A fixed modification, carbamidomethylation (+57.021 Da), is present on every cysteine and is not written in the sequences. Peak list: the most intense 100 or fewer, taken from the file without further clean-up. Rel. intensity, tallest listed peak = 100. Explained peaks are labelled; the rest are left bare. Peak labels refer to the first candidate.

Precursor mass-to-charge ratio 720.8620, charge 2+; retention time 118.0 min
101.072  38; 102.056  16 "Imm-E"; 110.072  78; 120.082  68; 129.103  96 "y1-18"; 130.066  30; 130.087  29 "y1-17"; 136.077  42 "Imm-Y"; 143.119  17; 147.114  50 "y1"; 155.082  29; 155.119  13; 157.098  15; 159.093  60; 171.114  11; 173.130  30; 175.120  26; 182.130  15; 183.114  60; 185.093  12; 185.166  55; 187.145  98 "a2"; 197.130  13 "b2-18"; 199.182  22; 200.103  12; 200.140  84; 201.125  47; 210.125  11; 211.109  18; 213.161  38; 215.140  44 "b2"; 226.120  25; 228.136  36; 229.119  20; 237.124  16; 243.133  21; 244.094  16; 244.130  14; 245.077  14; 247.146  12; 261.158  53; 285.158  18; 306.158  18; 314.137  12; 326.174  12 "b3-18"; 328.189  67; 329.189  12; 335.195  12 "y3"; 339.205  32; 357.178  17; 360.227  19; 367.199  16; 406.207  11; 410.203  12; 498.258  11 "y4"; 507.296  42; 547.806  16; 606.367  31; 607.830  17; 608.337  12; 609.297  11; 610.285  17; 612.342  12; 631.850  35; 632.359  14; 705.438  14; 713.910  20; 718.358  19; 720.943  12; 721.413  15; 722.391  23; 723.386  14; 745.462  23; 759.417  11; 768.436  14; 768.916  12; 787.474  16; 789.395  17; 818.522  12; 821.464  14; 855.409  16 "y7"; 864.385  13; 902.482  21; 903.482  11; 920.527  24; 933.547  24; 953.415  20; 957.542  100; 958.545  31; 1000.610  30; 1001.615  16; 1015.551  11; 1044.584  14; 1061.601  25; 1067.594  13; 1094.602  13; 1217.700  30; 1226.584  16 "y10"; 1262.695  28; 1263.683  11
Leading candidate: TLEEIDELYSTK (confidence 75%)
Precursor neutral mass: 1439.709 Da

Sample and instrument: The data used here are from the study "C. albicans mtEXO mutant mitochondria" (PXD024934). The sample material stems from Candida albicans. Sample details: material: isolated mitochondria; extract: FASP trypsin digest. Digestion protease: trypsin. Spectra were acquired by HCD fragmentation; the instrument was LTQ Orbitrap Elite.